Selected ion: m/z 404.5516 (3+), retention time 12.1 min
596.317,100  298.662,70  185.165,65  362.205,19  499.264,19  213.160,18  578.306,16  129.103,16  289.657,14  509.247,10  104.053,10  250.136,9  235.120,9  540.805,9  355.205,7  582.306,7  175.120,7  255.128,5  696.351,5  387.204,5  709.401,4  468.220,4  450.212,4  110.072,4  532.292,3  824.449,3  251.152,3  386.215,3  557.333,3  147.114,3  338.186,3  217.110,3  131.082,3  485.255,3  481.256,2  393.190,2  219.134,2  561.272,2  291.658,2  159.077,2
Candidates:
  MGAKKNPFYR - 99%
Modified residues: none
Formula: C55H86N16O13S
Theoretical neutral mass: 1210.6281 Da
Matched intensity: 11%
Protein: Small ribosomal subunit protein bS16 (rpsP, A0A1M6KU97)
Precursor neutral mass: 1210.633 Da
Stretches of unproven order: G2-K4
Ion assignments: 104.053 is imm(M) | 175.120 is y1 | 291.658 is y4^2 | 338.186 is y2 | 485.255 is y3 | 532.292 is y9-NH3^2 | 540.805 is y9^2 | 582.306 is y4 | 696.351 is y5 | 824.449 is y6

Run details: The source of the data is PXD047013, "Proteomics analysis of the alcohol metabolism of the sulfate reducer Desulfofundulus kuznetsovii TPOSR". Sample organism: Desulfofundulus sp. TPOSR. Sample conditions: strain: TPOSR (DSM 110707); genome: GCF_011393055.1; material: cells; treatment: lactate (20 mM) as electron donor; time: mid-exponential phase. enzyme=trypsin. Precursors were fragmented using HCD; instrument: Orbitrap Exploris 480.